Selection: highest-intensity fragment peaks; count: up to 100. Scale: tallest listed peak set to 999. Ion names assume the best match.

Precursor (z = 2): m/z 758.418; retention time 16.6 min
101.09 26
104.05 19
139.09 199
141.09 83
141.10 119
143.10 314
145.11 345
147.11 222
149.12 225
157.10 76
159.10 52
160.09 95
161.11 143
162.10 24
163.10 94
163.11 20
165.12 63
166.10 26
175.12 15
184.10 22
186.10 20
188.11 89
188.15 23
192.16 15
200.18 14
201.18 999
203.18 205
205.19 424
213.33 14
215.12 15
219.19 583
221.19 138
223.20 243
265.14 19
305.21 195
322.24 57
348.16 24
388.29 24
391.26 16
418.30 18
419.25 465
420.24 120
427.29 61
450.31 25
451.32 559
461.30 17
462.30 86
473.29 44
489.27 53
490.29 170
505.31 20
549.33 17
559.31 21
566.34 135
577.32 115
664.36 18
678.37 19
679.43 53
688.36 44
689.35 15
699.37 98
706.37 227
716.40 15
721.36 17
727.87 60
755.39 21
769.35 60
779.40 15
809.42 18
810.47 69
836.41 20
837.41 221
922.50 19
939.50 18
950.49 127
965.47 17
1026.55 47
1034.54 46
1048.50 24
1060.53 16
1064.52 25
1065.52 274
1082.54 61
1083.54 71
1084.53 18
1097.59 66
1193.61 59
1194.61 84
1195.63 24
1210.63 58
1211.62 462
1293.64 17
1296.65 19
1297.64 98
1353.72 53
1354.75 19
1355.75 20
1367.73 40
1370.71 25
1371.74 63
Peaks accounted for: [(451.32, "y1 +K[iTRAQ8plex]"), (566.34, "y2 +D"), (679.43, "y3 +I"), (810.47, "y4 +M"), (939.50, "y5 +E"), (1026.55, "y6 +S"), (1097.59, "y7 +A"), (419.25, "b1 +[iTRAQ8plex]-N"), (490.29, "b2 +A"), (577.32, "b3 +S"), (706.37, "b4 +E"), (837.41, "b5 +M"), (950.49, "b6 +I"), (1065.52, "b7 +D"), (922.50, "y5-NH3"), (559.31, "b3-H2O"), (688.36, "b4-H2O"), (689.35, "b4-NH3"), (1048.50, "b7-NH3"), (391.26, "a1"), (462.30, "a2"), (549.33, "a3"), (678.37, "a4"), (104.05, "imm(M)"), (305.21, "tag ion")]
First choice: [iTRAQ8plex]-NASEMIDK[iTRAQ8plex] (prob. 99%)
PTMs: an iTRAQ 8-plex tag on the N-terminus and an iTRAQ 8-plex tag on K8
Bond coverage: 7 of 7
Protein: ATP synthase subunit gamma (A0A3Q1FEA9)
Organism: Acanthochromis polyacanthus
Residues the ladder does not order: none

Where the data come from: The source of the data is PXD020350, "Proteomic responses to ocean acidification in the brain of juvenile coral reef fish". The sample was sourced from Acanthochromis polyacanthus. Sample conditions: material: whole brain; time: juvenile, 5 weeks old; extract: protein, tryptic peptides, SCX fractionated; mixed channels: control and elevated CO2 (short-term, long-term, inter-generational) for sensitive and tolerant parental phenotypes. Proteins were cut into peptides with trypsin. These spectra were measured on Q Exactive HF.